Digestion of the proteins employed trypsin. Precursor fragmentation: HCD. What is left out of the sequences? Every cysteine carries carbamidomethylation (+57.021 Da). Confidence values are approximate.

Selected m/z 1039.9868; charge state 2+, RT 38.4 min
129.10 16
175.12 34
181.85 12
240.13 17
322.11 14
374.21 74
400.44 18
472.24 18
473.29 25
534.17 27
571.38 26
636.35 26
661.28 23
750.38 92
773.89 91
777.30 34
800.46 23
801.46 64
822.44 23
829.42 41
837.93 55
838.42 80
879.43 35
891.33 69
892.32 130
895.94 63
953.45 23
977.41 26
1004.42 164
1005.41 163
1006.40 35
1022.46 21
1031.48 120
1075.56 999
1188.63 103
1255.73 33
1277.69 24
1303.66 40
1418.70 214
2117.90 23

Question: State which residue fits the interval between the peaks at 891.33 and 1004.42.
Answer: The residue matching the gap of 113.09 is leucine or isoleucine (L/I), residue mass 113.08.

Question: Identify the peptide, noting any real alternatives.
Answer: SSDDQKDDIPVENYVAQR (confidence 0.99)

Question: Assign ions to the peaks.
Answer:
ion	m/z
y1	175.12
y3	374.21
y4	473.29
y5	636.35
y6	750.38
y7	879.43
y9	1075.56
y10	1188.63
y11	1303.66
y12	1418.70
y13(2+)	773.89
y14(2+)	837.93
b6	661.28
b8	891.33
b9	1004.42
y14-NH3(2+)	829.42
precursor-NH3(2+)	1031.48
int KDDI	472.24

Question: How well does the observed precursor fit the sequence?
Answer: Since the calculated m/z is 1039.9849, the error works out to +1.8 ppm.

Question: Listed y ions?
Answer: y1, y3, y4, y5, y6, y7, y9, y10, y11, y12, y13 and y14.

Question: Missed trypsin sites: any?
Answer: The peptide has 1, after K6.